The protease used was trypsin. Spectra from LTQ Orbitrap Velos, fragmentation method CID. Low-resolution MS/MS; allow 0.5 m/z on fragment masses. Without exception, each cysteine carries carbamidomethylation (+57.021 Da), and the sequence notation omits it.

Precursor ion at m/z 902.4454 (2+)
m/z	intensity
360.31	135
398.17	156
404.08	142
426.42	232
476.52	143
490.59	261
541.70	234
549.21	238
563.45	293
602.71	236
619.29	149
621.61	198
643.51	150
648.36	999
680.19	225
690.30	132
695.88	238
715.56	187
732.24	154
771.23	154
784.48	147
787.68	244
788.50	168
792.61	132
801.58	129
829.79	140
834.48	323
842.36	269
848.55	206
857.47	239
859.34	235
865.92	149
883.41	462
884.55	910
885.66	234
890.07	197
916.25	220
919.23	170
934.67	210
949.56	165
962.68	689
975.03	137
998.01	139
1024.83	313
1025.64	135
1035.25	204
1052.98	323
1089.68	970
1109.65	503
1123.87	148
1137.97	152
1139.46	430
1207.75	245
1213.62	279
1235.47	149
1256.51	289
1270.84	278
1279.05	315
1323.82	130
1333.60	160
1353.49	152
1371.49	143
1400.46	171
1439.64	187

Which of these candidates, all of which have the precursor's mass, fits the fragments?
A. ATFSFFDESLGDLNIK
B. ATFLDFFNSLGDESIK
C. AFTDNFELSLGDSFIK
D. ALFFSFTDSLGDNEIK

B = ATFLDFFNSLGDESIK. The matched b and y ions number 2 for A, 9 for B, 4 for C and 1 for D.

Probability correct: 99%
What each peak is: 476.52 is y4 | 648.36 is y6 | 848.55 is y8 | 962.68 is y9 | 1109.65 is y10 | 1256.51 is y11 | 1371.49 is y12 | 842.36 is b7 | 1213.62 is b11 | 1439.64 is b13-18